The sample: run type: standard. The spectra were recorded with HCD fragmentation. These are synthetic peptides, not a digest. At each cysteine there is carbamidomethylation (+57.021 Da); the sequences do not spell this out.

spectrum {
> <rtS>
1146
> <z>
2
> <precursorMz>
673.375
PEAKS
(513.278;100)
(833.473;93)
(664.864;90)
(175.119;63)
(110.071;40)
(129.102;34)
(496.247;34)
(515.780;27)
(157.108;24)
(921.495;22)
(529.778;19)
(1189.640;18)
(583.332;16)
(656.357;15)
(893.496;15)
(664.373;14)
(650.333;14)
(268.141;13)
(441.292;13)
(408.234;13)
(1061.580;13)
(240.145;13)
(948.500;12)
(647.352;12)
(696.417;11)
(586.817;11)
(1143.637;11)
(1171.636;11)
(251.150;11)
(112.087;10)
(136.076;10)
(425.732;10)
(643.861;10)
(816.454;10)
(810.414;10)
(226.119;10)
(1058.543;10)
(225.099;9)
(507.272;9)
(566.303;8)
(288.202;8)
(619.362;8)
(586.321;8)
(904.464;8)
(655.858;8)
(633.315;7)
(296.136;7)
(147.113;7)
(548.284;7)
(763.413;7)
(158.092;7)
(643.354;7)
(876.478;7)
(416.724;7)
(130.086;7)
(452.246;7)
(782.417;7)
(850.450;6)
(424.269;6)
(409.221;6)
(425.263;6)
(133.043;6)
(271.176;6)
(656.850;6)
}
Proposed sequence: RQLDHISAHLR
Probability: 99%
Other possibilities: none found
PTMs: none
Formula: C57H96N22O16
Calculated monoisotopic mass: 1344.7375 Da
Backbone bonds with an ion: 10 of 10
Order taken from the database: none
Peak labels: 110.071 [imm. H], 112.087 [imm. R-NH3], 157.108 [y1-H2O], 158.092 [y1-NH3], 175.119 [y1], 251.150 [HI internal], 268.141 [b2-NH3], 271.176 [y2-NH3], 288.202 [y2], 296.136 [SAH internal], 408.234 [y3-NH3], 409.221 [HISA internal], 416.724 [b7-H2O++], 425.263 [y3], 425.732 [b7++], 452.246 [b8-H2O++], 496.247 [b4-NH3], 513.278 [b4], 529.778 [b9++], 566.303 [y5-NH3], 583.332 [y5], 586.321 [b10++], 586.817 [y10-NH3++], 633.315 [b5-NH3], 650.333 [b5], 664.373 [precursor-H2O++], 664.864 [precursor-NH3++], 696.417 [y6], 763.413 [b6], 816.454 [y7-NH3], 833.473 [y7], 850.450 [b7], 893.496 [a8], 904.464 [b8-NH3], 921.495 [b8], 948.500 [y8], 1058.543 [b9], 1061.580 [y9], 1143.637 [a10], 1171.636 [b10], 1189.640 [y10]